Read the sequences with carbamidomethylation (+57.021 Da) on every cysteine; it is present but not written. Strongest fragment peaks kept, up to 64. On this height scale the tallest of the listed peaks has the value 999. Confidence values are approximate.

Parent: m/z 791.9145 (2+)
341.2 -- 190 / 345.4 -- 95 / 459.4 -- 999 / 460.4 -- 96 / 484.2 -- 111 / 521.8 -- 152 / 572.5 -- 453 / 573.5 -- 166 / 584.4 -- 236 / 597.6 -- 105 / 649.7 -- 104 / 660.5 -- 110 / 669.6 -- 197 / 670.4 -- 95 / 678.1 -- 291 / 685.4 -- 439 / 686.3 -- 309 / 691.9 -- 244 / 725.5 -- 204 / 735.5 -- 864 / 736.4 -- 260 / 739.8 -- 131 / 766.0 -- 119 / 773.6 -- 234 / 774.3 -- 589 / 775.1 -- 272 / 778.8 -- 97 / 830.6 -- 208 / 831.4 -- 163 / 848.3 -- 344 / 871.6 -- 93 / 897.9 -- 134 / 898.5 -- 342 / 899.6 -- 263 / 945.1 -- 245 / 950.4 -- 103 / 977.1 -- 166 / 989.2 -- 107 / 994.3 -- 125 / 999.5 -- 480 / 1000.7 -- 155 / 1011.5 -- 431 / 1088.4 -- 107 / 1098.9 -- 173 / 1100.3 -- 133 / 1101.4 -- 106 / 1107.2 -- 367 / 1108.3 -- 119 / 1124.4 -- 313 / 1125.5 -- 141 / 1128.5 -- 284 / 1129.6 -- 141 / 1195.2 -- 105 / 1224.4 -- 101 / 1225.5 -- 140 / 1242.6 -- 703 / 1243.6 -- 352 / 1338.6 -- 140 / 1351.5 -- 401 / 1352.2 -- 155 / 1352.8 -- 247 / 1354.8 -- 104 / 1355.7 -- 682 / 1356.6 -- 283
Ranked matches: {"NIINETYYINIGR": "99%"}
Modified residues: none
Formula: C71H111N19O22
Theoretical neutral mass: 1581.8151 Da
Explained intensity: 58%
What each peak is:
341.2: b3
345.4: y3
459.4: y4
460.4: y4 M+1
572.5: y5
573.5: y5 M+1
584.4: b5
685.4: b6
735.5: y6
736.4: y6 M+1
848.3: b7
898.5: y7
994.3: b8-NH3
999.5: y8
1011.5: b8
1124.4: b9
1125.5: b9 M+1
1128.5: y9
1129.6: y9 M+1
1225.5: y10-NH3
1242.6: y10
1243.6: y10 M+1
1338.6: y11-NH3
1351.5: b11
1355.7: y11
1356.6: y11 M+1

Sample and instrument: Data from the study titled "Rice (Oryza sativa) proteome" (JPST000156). Organism of origin: Oryza sativa. Sample details: material: undifferentiated cultured cells; extract: tryptic digest. Proteolysis: trypsin. The measurements were made on LTQ Orbitrap. Fragment tolerance: 0.5 m/z.